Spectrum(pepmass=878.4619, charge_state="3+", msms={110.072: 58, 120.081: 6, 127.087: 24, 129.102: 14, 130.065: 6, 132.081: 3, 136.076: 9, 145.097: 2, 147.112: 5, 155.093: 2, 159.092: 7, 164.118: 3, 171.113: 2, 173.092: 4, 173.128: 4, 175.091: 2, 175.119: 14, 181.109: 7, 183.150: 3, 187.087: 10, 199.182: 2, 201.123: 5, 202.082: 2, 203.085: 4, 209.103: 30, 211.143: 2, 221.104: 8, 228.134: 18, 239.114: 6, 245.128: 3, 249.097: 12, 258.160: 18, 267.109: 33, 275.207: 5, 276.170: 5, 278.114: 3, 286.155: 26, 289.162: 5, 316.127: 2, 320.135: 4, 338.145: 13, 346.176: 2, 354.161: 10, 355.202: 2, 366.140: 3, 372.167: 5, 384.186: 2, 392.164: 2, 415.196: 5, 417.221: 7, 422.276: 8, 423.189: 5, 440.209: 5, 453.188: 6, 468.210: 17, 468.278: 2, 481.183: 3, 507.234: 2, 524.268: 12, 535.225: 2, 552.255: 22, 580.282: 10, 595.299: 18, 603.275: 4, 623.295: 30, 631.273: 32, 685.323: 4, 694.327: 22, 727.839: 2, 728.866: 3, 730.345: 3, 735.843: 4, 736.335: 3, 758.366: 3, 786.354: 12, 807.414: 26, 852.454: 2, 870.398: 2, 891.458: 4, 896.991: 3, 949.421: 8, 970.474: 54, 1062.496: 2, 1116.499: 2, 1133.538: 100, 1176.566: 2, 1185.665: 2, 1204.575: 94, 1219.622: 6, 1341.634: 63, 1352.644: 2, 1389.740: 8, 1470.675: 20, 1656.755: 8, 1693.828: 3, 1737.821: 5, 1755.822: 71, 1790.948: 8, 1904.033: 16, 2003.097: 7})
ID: [-17.0265]-QELNYVLSNSLGFGGHNATLIFKK
Est. probability: 0.90
Mods: cyclisation to pyroglutamate on the N-terminus
Chemical formula: C121H185N31O35
Cleavages seen: 11 of 23
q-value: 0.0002
From protein: 3-oxoacyl-[acyl-carrier-protein] synthase 2 (fabF, O34340)
Observed mass: 2632.364 Da
Identified fragments: immonium H 110.072, b5 631.273, b4 468.210, y18 1904.033, y1-H2O 129.102, b3 354.161, immonium Y 136.076, y3 422.276, y17 1790.948, y13 1389.740, y19 2003.097, immonium F 120.081, a4 440.209, y2 275.207, y1 147.112, a5 603.275, b6 730.345, y11 1185.665, y16++ 852.454

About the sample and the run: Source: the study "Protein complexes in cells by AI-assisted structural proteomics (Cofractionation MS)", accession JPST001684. Source organism: Bacillus subtilis subsp. subtilis str. 168. Sample details: strain: 168. The sample was digested using trypsin. Data were collected on Q Exactive.